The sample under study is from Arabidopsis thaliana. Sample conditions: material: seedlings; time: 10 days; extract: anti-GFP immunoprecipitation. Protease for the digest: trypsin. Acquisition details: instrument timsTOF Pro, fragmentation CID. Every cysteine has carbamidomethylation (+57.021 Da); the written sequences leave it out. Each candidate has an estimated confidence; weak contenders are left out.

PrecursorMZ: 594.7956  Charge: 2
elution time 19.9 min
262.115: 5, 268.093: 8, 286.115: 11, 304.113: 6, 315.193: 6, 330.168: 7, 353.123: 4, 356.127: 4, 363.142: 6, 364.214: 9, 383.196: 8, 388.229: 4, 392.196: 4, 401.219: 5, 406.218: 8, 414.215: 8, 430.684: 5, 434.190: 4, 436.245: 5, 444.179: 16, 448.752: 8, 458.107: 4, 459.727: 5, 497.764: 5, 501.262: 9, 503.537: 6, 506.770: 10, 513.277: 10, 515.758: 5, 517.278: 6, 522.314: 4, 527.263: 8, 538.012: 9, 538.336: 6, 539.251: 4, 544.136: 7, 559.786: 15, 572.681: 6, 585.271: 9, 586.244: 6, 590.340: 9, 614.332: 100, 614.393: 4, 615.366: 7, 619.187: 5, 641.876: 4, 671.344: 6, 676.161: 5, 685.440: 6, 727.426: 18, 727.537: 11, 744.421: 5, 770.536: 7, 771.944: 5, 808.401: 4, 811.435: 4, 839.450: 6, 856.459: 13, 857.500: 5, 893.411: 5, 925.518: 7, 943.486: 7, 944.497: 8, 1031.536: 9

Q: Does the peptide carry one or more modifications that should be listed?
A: No modification to report.

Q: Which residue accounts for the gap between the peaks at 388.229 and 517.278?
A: Here the gap is 129.049, a match for glutamate (E) with its residue mass of 129.043.

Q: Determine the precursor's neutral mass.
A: First m/z − 1.00728, then × 2: 1187.577 Da.

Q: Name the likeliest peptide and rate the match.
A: ASSSELPENVR
Reliability: 99%
Competing matches: none in contention

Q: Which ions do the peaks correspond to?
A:
- y5, 614.332
- y6, 727.426
- b5-H2O, 444.179
- y7, 856.459
- y9-H2O²⁺, 506.770
- y6²⁺, 364.214
- y8 M+1, 944.497
- y8, 943.486
- SEL internal, 330.168
- y4, 517.278
- y9²⁺, 515.758
- y3, 388.229

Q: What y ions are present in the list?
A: y3, y4, y5, y6, y7, y8 and y9.

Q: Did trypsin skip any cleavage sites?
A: None were missed.

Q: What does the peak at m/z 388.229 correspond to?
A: m/z 388.229 is y3: the last 3 residues (NVR), charge 1+.

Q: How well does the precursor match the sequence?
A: -1.3 ppm, based on a calculated m/z of 594.7964.